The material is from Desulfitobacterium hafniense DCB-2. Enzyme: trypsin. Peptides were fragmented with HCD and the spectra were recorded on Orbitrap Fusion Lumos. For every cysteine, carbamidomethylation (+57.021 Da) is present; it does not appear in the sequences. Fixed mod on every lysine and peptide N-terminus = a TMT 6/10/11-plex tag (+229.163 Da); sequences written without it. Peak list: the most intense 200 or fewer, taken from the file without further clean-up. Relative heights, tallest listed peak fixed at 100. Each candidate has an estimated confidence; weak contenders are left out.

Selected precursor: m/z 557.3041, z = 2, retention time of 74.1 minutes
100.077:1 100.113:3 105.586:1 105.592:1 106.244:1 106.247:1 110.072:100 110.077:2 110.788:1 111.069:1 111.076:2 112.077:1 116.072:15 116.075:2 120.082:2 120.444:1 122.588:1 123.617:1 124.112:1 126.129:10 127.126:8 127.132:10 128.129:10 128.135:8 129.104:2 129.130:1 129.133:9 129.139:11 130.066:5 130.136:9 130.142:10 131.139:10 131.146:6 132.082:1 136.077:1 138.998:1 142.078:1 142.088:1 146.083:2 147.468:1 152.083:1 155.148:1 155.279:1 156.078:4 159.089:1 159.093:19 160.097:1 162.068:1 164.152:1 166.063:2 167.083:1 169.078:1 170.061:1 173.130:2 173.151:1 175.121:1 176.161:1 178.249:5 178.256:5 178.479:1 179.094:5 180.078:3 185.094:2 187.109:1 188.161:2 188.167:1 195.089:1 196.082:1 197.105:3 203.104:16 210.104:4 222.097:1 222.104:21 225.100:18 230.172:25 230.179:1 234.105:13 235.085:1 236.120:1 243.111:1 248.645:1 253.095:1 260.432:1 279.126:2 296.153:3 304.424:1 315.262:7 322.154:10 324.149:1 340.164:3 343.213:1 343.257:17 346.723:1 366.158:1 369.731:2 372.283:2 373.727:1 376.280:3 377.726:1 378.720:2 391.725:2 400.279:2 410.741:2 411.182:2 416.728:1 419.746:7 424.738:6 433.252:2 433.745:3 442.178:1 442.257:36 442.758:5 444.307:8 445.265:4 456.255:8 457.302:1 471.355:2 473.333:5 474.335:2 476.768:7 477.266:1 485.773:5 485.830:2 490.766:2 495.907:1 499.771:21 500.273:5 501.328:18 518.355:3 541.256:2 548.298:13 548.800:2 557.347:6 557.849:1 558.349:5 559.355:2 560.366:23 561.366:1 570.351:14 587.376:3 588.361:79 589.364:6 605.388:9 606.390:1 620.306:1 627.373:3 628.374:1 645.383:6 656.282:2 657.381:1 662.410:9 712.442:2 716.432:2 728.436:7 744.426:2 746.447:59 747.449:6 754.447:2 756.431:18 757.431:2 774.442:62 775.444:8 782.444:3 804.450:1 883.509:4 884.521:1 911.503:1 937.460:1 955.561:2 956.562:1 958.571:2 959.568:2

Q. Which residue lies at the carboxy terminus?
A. P, that is, proline.

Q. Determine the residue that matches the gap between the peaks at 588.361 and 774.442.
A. A difference of 186.081 is observed; it matches tryptophan (W), residue mass 186.079.

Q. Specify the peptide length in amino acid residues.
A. Peptide length = 8 residues.

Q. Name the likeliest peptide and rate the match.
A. {"ITGSWHSP": 0.99}

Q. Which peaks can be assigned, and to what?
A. 110.072 = immonium H; 116.072 = y1; 126.129 = tag reporter; 127.126 = tag reporter; 127.132 = tag reporter; 128.129 = tag reporter; 128.135 = tag reporter; 129.130 = tag reporter; 129.133 = tag reporter; 129.139 = tag reporter; 130.136 = tag reporter; 130.142 = tag reporter; 131.139 = tag reporter; 131.146 = tag reporter; 159.093 = immonium W; 160.097 = immonium W isotope; 185.094 = y2-H2O; 197.105 = int(HS-CO); 203.104 = y2; 225.100 = int(HS); 230.172 = tag ion; 296.153 = int(WH-CO); 315.262 = a1; 322.154 = y3-H2O; 324.149 = int(WH); 340.164 = y3; 343.257 = b1; 411.182 = int(SWH); 444.307 = b2; 456.255 = b6 2+; 473.333 = a3; 474.335 = a3 isotope; 490.766 = b7-H2O 2+; 499.771 = b7 2+; 500.273 = b7 2+ isotope; 501.328 = b3; 548.298 = precursor-H2O 2+; 548.800 = precursor-H2O 2+ isotope; 560.366 = a4; 561.366 = a4 isotope; 570.351 = b4-H2O; 588.361 = b4; 589.364 = b4 isotope; 746.447 = a5; 747.449 = a5 isotope; 756.431 = b5-H2O; 757.431 = b5-H2O isotope; 774.442 = b5; 775.444 = b5 isotope; 883.509 = a6; 911.503 = b6

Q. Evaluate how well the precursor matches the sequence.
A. The calculated m/z is 557.2982, so the error is +10.7 ppm.

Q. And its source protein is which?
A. Extracellular solute-binding protein family 5 (Dhaf_3016, B8FZX8), residues 525 to 532.

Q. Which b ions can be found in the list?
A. b1, b2, b3, b4, b5, b6 and b7.

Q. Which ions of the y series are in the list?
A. y1, y2 and y3.